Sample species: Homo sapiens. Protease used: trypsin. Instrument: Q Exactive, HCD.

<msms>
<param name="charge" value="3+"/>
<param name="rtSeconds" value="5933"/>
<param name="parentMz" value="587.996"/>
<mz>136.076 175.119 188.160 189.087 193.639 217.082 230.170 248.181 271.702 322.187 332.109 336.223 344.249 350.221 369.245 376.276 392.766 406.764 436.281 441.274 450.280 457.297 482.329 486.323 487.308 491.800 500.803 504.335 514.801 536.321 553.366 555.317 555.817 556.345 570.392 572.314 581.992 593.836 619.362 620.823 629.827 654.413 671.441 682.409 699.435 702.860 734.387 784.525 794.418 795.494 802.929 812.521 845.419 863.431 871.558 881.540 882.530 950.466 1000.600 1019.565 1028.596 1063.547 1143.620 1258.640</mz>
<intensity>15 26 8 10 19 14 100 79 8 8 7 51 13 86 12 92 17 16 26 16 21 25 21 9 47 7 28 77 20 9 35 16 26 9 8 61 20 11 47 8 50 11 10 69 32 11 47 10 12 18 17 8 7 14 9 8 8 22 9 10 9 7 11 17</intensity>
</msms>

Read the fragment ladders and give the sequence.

The precursor m/z of 587.996 at charge 3+ translates to a neutral mass of 1760.966 Da.

y series (read from the C-terminus; start 19.018, water plus a proton):
y1 376.276: +357.258 = K(+229.16)
y2 504.335: +128.059 = Q
y3 619.362: +115.027 = D
y4 734.387: +115.025 = D
y5 863.431: +129.044 = E
y6 950.466: +87.035 = S
y7 1063.547: +113.081 = L/I
Last y ion to MH+: 698.43 = residues left unassigned

b series, N-terminal end first, starting from the mass of a proton (1.007):
b 570.392: +569.385 = residues left unassigned
b 699.435: +129.043 = E
b 812.521: +113.086 = L/I
b 1028.596: +216.075 = a gap, perhaps D + T, or E + S
b 1143.620: +115.024 = D
b 1258.640: +115.020 = D
What is left from the last b ion to MH+ less water: 485.32 = a gap, perhaps K(+229.16) + Q

From these steps alone: [569.385 Da]ELSEDDQK(tmt). Leu and Ile weigh the same, so both are written L.

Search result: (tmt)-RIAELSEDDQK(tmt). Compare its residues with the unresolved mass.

- (tmt)-RIA: calculated 569.385, observed 569.385
The peptide's calculated mass is 1760.967 Da.

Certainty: 99%
Peak annotations: 189.087: internal SE-CO, 193.639: b1++, 217.082: internal SE, 230.170: whole tag, 332.109: internal SED, 350.221: b4++, 376.276: y1, 406.764: b5++, 441.274: b6-H2O++, 450.280: b6++, 482.329: b2-NH3, 486.323: y2-H2O, 487.308: y2-NH3, 504.335: y2, 514.801: b7++, 553.366: b3-NH3, 570.392: b3, 572.314: b8++, 581.992: parent-H2O+++, 619.362: y3, 620.823: b9-H2O++, 629.827: b9++, 671.441: a4, 682.409: b4-NH3, 699.435: b4, 734.387: y4, 784.525: a5, 795.494: b5-NH3, 812.521: b5, 845.419: y5-H2O, 863.431: y5, 881.540: b6-H2O, 882.530: b6-NH3, 950.466: y6, 1000.600: a7, 1028.596: b7, 1063.547: y7, 1143.620: b8, 1258.640: b9